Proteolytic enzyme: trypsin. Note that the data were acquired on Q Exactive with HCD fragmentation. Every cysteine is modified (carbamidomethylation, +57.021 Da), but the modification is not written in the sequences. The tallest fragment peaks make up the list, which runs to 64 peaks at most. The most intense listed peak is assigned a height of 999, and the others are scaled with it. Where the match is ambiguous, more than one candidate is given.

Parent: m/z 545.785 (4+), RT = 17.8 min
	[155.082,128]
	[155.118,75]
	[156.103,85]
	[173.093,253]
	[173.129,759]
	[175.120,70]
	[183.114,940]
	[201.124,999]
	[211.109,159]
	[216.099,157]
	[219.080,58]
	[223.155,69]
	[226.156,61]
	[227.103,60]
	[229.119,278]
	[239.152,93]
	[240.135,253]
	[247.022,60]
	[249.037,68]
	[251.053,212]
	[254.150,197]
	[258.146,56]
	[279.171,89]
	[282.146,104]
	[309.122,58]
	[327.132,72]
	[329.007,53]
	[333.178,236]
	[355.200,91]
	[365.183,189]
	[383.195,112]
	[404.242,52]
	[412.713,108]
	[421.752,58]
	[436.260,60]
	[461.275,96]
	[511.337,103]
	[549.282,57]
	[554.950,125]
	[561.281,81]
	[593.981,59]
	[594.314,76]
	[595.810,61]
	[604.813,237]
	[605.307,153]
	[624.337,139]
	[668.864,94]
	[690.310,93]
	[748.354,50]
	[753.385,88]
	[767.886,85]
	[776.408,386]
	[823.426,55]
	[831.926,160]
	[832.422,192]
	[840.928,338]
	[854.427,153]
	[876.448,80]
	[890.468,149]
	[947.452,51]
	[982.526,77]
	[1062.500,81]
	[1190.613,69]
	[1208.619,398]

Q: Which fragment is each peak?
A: 333.178 (y3 +GEK), 461.275 (y4 +K), 624.337 (y5 +Y), 753.385 (y6 +E), 854.427 (y7 +T), 982.526 (y8 +K), 1208.619 (y10 +PE), 604.813 (y10²⁺), 668.864 (y11²⁺ +K), 776.408 (y13²⁺ +SQ), 840.928 (y14²⁺ +E), 890.468 (y15²⁺ +V), 593.981 (y15³⁺), 229.119 (b2 +EV), 258.146 (y2-H2O), 1190.613 (y10-H2O), 595.810 (y10-H2O²⁺), 767.886 (y13-NH3²⁺), 831.926 (y14-H2O²⁺), 832.422 (y14-NH3²⁺), 211.109 (b2-H2O), 282.146 (b3-H2O), 383.195 (b4-H2O), 201.124 (a2), 155.082 (AT-H2O internal), 173.093 (AT internal), 216.099 (SQ internal), 226.156 (KP internal), 227.103 (PE internal), 355.200 (KPE internal), 748.354 (PEKTEY internal), 594.314 (y15³⁺+i)

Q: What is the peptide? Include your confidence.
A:
  EVATVESQKPEKTEYKGEK | confident

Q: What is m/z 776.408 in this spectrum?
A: The signal at m/z 776.408 corresponds to y13²⁺, namely the last 13 residues (SQKPEKTEYKGEK), charge 2+.

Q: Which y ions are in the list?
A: y3, y4, y5, y6, y7, y8, y10, y11, y13, y14 and y15.

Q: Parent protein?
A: SHSP domain-containing protein (KsCSTR_24870, Q1Q418, Kuenenia stuttgartiensis), residues 7 to 25.